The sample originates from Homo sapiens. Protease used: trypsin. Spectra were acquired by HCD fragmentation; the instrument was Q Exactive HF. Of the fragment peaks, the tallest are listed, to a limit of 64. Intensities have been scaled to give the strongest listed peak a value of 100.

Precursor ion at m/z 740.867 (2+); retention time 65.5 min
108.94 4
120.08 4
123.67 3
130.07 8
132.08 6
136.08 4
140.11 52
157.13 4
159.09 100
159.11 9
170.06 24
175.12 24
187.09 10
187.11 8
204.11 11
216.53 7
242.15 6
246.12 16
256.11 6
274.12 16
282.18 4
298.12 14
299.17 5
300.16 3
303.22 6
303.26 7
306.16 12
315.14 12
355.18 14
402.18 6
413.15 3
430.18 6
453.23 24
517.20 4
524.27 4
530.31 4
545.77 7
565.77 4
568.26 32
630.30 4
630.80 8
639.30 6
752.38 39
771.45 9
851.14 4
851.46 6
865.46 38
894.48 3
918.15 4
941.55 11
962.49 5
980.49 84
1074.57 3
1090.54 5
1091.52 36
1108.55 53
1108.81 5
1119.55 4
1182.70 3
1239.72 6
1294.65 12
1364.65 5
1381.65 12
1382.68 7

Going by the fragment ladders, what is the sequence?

From precursor m/z 740.867 and charge 2+, the neutral mass comes to 1479.719 Da.

y series, C-terminal residue first, counted from water plus a proton (19.018):
y1 175.12: +156.10 = R
y2 306.16: +131.04 = M
y3 453.23: +147.07 = F
y4 568.26: +115.03 = D
y ion 752.38: +184.12 = possibly A + L/I
y ion 865.46: +113.08 = L/I
y ion 980.49: +115.03 = D
y ion 1108.55: +128.06 = Q
y ion 1381.65: +273.10 = possibly S + W
From the last y ion up to MH+: 99.08 = V

What the steps support is V<gap 273.10>QDL<gap 184.12>DFMR; they leave the rest open. Leu and Ile weigh the same, so both are written L.

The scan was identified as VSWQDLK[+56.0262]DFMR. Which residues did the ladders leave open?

273.10 Da is SW, whose residues add up to 273.111.
184.12 Da is K[+56.0262], whose residues add up to 184.121.
Whole peptide: calculated 1479.718 Da, measured 1479.719.

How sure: strong, 90%
Fragment matches: 175.12 (y(1)), 306.16 (y(2)), 453.23 (y(3)), 568.26 (y(4)), 752.38 (y(5)), 865.46 (y(6)), 980.49 (y(7)), 1108.55 (y(8)), 1381.65 (y(10)), 187.11 (b(2)), 1090.54 (y(8)-H2O), 1091.52 (y(8)-NH3), 545.77 (y(8)-H2O^2), 639.30 (y(9)-NH3^2), 1364.65 (y(10)-NH3), 355.18 (b(3)-H2O), 159.11 (a(2)), 246.12 (internal-SW-CO), 256.11 (internal-SW-H2O), 274.12 (internal-SW), 300.16 (internal-K[+56.0262]D), 315.14 (internal-WQ), 402.18 (internal-SWQ), 430.18 (internal-WQD), 120.08 (immonium F), 159.09 (immonium W)